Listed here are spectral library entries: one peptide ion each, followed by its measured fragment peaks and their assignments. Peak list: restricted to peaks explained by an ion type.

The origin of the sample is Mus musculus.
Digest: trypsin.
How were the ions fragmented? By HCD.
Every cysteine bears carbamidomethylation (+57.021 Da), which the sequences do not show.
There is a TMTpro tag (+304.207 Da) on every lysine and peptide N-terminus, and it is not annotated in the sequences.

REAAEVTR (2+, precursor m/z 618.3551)
157.1083 : 3% "y(1)-H2O"
158.0923 : 8% "y(1)-NH3"
175.1187 : 33% "y(1)"
259.1401 : 2% "y(2)-NH3"
276.1666 : 2% "y(2)"
375.2346 : 11% "y(3)"
431.2402 : 2% "b(5)^2"
461.3147 : 2% "b(1)"
531.2974 : 2% "b(7)^2"
590.3564 : 2% "b(2)"
609.3492 : 11% "parent-H2O^2"
609.8411 : 100% "parent-NH3^2"
646.3502 : 8% "y(6)"
757.3796 : 2% "y(7)-H2O"
775.3929 : 6% "y(7)"
833.4781 : 5% "a(5)"
844.4470 : 3% "b(5)-NH3"
861.4744 : 17% "b(5)"
932.5443 : 2% "a(6)"
960.5408 : 3% "b(6)"
1033.5933 : 5% "a(7)"
1043.5820 : 4% "b(7)-H2O"
1061.5936 : 11% "b(7)"
Assignment confidence: 95%

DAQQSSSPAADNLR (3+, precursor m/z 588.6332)
141.1021 : 6% "PA-CO internal"
169.0970 : 4% "PA internal"
175.1188 : 9% "y(1)"
198.0872 : 5% "QS-H2O internal"
200.1027 : 3% "AQ internal"
216.0977 : 3% "QS internal"
378.7033 : 26% "y(7)^2"
402.2457 : 14% "y(3)"
420.2411 : 21% "b(1)"
422.2197 : 3% "y(8)^2"
463.2835 : 3% "a(2)"
491.2783 : 38% "b(2)"
517.2728 : 6% "y(4)"
564.2752 : 2% "y(11)-H2O^2"
591.3420 : 5% "a(3)"
619.3364 : 58% "b(3)"
659.3464 : 20% "y(6)"
719.3994 : 2% "a(4)"
730.3691 : 3% "b(4)-NH3"
739.3716 : 3% "y(7)-NH3"
747.3951 : 14% "b(4)"
756.3987 : 100% "y(7)"
816.4160 : 3% "b(5)-H2O"
834.4265 : 6% "b(5)"
843.4313 : 28% "y(8)"
903.4492 : 4% "b(6)-H2O"
921.4587 : 4% "b(6)"
930.4631 : 27% "y(9)"
980.4962 : 2% "a(7)"
990.4805 : 6% "b(7)-H2O"
1008.4909 : 6% "b(7)"
1017.4947 : 23% "y(10)"
1145.5532 : 3% "y(11)"
Assignment confidence: 99%

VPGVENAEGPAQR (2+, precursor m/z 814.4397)
158.0922 : 2% "y(1)-NH3"
175.1189 : 16% "y(1)"
305.2142 : 11% "tag ion"
376.2878 : 19% "a(1)"
404.2828 : 53% "b(1)"
471.2684 : 2% "y(4)"
511.2623 : 3% "y(5)-NH3"
528.2890 : 18% "y(5)"
612.8022 : 4% "y(12)^2"
657.4244 : 2% "b(4)"
786.4675 : 2% "b(5)"
842.4126 : 7% "y(8)"
971.4536 : 4% "y(9)"
1100.5912 : 4% "b(8)"
1127.5427 : 3% "y(11)"
1207.5699 : 4% "y(12)-NH3"
1224.5969 : 100% "y(12)"
Assignment confidence: 99%

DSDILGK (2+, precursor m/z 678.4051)
305.2143 : 12% "tag ion"
420.2413 : 38% "b(1)"
451.3200 : 29% "y(1)"
479.2794 : 2% "a(2)"
507.2750 : 8% "b(2)"
508.3418 : 72% "y(2)"
604.2892 : 3% "b(3)-H2O"
621.4257 : 46% "y(3)"
622.3001 : 100% "b(3)"
669.4006 : 15% "parent-H2O^2"
707.3882 : 8% "a(4)"
734.5092 : 54% "y(4)"
735.3841 : 55% "b(4)"
820.4756 : 6% "a(5)"
831.5262 : 3% "y(5)-H2O"
848.4682 : 72% "b(5)"
849.5350 : 10% "y(5)"
905.4904 : 25% "b(6)"
936.5689 : 43% "y(6)"
Assignment confidence: 99%

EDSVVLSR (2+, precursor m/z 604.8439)
158.0923 : 16% "y(1)-NH3"
175.1187 : 100% "y(1)"
245.1243 : 12% "y(2)-NH3"
305.2141 : 10% "tag ion"
549.2838 : 23% "b(2)"
595.8386 : 37% "parent-H2O^2"
636.3149 : 11% "b(3)"
660.4023 : 57% "y(6)"
735.3839 : 29% "b(4)"
775.4285 : 13% "y(7)"
834.4525 : 31% "b(5)"
947.5366 : 11% "b(6)"
1016.5582 : 8% "b(7)-H2O"
1034.5704 : 24% "b(7)"
Assignment confidence: 99%